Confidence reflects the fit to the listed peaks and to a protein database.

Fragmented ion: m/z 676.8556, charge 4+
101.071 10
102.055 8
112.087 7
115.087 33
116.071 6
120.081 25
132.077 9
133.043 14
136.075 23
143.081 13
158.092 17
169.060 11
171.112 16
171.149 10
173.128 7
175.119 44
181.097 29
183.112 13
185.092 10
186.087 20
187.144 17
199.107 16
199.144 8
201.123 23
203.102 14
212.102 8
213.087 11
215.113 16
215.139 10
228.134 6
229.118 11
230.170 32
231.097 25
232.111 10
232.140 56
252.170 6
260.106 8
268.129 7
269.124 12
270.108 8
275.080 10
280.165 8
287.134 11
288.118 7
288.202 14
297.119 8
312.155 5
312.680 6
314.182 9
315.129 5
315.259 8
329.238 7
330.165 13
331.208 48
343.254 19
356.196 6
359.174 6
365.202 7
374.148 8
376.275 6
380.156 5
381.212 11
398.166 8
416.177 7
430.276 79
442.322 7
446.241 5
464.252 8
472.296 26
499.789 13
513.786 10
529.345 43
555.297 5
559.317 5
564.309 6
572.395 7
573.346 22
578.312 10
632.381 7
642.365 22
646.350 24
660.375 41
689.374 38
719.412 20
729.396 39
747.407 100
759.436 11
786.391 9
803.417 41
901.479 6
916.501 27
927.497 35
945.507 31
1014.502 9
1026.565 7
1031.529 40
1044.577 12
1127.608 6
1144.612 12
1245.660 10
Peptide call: [TMT6plex]-IETSSPTVTEGQTLDLNC[Carbamidomethyl]VVVGR
Confidence: confident
Monoisotopic mass: 2703.3952 Da; Mass error: -0.7 ppm; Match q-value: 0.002; Taxon: Mus musculus
Annotation:
747.407  b5
430.276  y4
232.140  y2
331.208  y3
175.119  y1
529.345  y5
660.375  b4
803.417  y7
1031.529  y9
729.396  b5-H2O
689.374  y6
927.497  b7-H2O
230.170  tag ion
945.507  b7
181.097  int PT-H2O
916.501  y8
472.296  b2
231.097  int ET
201.123  int TV
573.346  b3
642.365  b4-H2O
719.412  a5
186.087  int GQ
343.254  b1
158.092  y1-NH3
187.144  int TL-CO
171.112  int PT-CO
199.107  int PT
215.113  y2-NH3
133.043  imm. C(cam)
203.102  int ET-CO
183.112  int TV-H2O
330.165  int VTE
1044.577  b8
269.124  int GQT-H2O
1144.612  y10
229.118  int LD
213.087  int ET-H2O
287.134  int GQT
1245.660  y11
275.080  int NC[Carbamidomethyl]
101.071  imm. Q
232.111  int C[Carbamidomethyl]V-CO
215.139  int TL
171.149  int VV-CO
185.092  int SP
1014.502  y9-NH3
314.182  y3-NH3
786.391  y7-NH3
315.259  a1
270.108  int TEG-H2O
374.148  int NC[Carbamidomethyl]V
102.055  imm. E
199.144  int VV
260.106  int C[Carbamidomethyl]V
297.119  int EGQ-H2O
1026.565  b8-H2O
416.177  int TEGQ
632.381  a4
288.118  int TEG
112.087  imm. R-NH3
173.128  int TV-CO
228.134  int LN
1127.608  b9-H2O
359.174  int C[Carbamidomethyl]VV
315.129  int EGQ
312.155  int VTE-H2O

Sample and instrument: This sample is of Mus musculus origin. Experimental condition: material: primary lung fibroblasts; tmt channels: control, hypoosmotic, hyperosmotic, low temperature, high temperature (duplicates) mixed in one run. Proteins were subjected to digestion with trypsin. Setup: Q Exactive, HCD.